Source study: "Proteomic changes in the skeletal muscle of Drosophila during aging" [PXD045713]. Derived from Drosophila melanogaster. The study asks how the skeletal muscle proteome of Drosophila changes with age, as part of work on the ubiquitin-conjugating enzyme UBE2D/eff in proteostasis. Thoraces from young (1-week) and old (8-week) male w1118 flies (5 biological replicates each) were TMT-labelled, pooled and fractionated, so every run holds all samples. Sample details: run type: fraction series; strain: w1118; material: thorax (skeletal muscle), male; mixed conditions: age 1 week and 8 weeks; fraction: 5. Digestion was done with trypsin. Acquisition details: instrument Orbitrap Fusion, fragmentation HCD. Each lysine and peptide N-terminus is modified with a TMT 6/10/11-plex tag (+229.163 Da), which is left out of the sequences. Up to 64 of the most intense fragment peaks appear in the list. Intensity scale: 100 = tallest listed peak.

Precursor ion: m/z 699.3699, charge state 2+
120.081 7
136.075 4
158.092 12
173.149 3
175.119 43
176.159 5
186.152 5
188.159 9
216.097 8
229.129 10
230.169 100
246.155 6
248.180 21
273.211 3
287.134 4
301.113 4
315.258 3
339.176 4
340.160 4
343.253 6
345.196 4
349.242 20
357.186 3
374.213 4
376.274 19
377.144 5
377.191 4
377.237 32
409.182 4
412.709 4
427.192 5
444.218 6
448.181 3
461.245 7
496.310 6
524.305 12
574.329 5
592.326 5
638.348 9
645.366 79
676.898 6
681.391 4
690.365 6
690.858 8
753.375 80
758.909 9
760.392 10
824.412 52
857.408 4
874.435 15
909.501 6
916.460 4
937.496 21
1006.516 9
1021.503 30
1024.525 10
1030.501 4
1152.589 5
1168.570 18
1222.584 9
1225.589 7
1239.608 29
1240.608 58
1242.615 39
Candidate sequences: {"FFNDALSQAR": "99%"}
Chemical formula: C60[13C]4H97N16[15N]O18; Explained intensity: 68%; Bonds covered: 9 of 9; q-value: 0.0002; Precursor neutral mass: 1396.725 Da
Peak annotations:
y1 175.119
y2 246.155
y3 374.213
y4 461.245
y5 574.329
y6 645.366
y7 760.392
y8 874.435
y9 1021.503
b1 377.237
b2 524.305
b3 638.348
b4 753.375
b5 824.412
b6 937.496
b7 1024.525
b8 1152.589
y1-NH3 158.092
y2-NH3 229.129
y3-NH3 357.186
y4-NH3 444.218
y8-NH3 857.408
b7-H2O 1006.516
a1 349.242
a2 496.310
a6 909.501
prec-H2O²⁺ 690.365
prec-NH3²⁺ 690.858
int SQ 216.097
int SQA 287.134
int NDA 301.113
int FND 377.144
int FNDA 448.181
immonium F 120.081
tag ion 230.169